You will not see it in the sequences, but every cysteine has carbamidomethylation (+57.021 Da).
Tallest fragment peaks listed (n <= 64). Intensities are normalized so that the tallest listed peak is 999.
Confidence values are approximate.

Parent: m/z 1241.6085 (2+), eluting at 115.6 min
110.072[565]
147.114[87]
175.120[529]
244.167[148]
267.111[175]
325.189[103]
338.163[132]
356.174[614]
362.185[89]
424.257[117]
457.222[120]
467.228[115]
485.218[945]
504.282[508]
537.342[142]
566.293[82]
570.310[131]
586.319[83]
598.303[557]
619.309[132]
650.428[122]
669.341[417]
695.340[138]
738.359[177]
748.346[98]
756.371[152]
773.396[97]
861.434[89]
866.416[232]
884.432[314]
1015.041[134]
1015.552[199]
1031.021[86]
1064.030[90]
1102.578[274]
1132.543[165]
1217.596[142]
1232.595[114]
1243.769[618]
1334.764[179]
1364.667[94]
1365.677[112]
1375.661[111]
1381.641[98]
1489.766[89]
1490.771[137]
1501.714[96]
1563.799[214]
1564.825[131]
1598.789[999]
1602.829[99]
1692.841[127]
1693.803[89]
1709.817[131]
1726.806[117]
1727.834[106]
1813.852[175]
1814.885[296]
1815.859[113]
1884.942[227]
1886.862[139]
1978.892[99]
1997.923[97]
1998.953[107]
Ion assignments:
175.12 y1
504.28 y4
619.31 y5
748.35 y6
861.43 y7
1102.58 y9
1217.60 y10
1364.67 y11
1501.71 y12
1598.79 y13
1813.85 y15
1884.94 y16
1064.03 y18++
1132.54 y19++
356.17 b3
485.22 b4
598.30 b5
669.34 b6
756.37 b7
884.43 b8
1709.82 y14-NH3
338.16 b3-H2O
738.36 b7-H2O
866.42 b8-H2O
457.22 a4
570.31 a5
1232.60 precursor-H2O++
267.11 HE internal
110.07 immonium H
1365.68 y11 isotope
Sequence: AFHEIASQPHFDQLLEDTIDR, probability 99%
Chemical formula: C110H164N30O36
Theoretical neutral mass: 2481.1925 Da
Intensity explained: 64%
Bonds covered: 16 of 20
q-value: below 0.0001
From protein: AAA protein C-terminal winged helix domain-containing protein (CAALFM_C400710WA, A0A1D8PL57)
Protein positions: 503-523
Measured neutral mass: 2481.202 Da
Stretches of unproven order: A1-F2, Q13-L14, T18-D20

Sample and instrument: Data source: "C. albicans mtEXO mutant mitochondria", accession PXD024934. The sample was taken from Candida albicans. Sample details: material: isolated mitochondria; extract: FASP trypsin digest. The enzyme used for digestion was trypsin. Instrument used: LTQ Orbitrap Elite. Fragmentation used: HCD.